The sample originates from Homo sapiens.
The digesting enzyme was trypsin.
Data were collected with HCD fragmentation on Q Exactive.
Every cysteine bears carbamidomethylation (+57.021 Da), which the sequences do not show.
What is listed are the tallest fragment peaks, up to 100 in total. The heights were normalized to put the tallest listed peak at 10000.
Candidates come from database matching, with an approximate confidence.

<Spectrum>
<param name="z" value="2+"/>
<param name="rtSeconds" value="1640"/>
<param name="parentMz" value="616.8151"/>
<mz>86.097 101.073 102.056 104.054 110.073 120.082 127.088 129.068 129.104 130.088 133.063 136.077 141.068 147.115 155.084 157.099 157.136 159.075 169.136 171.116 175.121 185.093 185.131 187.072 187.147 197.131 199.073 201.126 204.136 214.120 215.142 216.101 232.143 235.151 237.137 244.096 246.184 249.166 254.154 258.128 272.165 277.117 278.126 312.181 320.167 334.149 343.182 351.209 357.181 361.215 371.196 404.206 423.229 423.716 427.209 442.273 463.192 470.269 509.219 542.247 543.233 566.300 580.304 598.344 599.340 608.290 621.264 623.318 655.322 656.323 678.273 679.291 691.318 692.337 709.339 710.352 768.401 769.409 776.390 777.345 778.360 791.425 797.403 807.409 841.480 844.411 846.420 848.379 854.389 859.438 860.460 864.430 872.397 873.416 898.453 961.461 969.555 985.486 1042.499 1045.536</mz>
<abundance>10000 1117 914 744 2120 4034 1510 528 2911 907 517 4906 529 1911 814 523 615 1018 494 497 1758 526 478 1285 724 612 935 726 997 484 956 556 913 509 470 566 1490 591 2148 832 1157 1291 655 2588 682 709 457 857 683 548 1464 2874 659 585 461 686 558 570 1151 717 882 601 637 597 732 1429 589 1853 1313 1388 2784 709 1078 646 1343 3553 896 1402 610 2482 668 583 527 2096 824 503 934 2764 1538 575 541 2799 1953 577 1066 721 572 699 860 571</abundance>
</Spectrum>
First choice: GTLLAVGCNDGR, 99%
Modifications: only the fixed ones; Precursor error: +14.4 ppm; Explained intensity: 22%; Backbone bonds with an ion: 7 of 11; From protein: Retinoblastoma-binding protein 5 (RBBP5, Q15291); Observed mass: 1231.616 Da; Termini: one end was not made by the enzyme
Ions assigned: Imm-L/I at 86.097, b2-H2O at 141.068, b2 at 159.075, y1 at 175.121, y2 at 232.143, b3-H2O at 254.154, b3 at 272.165, y6 at 678.273, y7 at 777.345, y8 at 848.379, y9 at 961.461